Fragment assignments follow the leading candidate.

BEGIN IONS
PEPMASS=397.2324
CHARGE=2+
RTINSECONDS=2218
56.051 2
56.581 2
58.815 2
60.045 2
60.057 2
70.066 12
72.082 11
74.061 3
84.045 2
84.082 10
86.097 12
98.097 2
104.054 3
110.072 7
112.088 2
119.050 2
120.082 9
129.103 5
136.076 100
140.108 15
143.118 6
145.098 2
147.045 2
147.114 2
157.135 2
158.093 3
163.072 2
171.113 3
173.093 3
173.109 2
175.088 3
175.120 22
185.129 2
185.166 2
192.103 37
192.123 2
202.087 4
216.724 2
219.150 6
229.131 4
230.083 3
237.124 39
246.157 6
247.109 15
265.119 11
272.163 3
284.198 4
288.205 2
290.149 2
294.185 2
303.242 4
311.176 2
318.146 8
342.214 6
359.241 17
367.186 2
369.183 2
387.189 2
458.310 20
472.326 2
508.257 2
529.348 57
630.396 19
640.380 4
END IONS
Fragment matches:
72.082	immonium V
74.061	immonium T
86.097	immonium L/I
112.088	immonium R-17
136.076	immonium Y
143.118	int. AV-28
145.098	int. TA-28
157.135	int. LA-28
158.093	y1-17
171.113	int. AV
173.093	int. TA
175.120	y1
185.129	int. LA
229.131	y2-17
237.124	a2
246.157	y2
247.109	b2-18
265.119	b2
272.163	int. TAV
284.198	int. AVL
318.146	b3-18
342.214	y3-17
359.241	y3
458.310	y4
529.348	y5
630.396	y6
Assignment: YTAVLAR - confident, 99%
Elemental formula: C36H60N10O10
Calculated mass: 792.4494 Da
Precursor mass error: +1.1 ppm
Bond coverage: 6 of 6
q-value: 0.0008
Protein match: Transcriptional adapter 3 (TADA3, O75528)

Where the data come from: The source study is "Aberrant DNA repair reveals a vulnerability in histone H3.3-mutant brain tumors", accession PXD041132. Organism: Homo sapiens. Recorded for this sample: strain: U2OS; material: cells (histone gel bands from total extract). The proteins underwent trypsin digestion. Spectra from Q Exactive HF, fragmentation method HCD.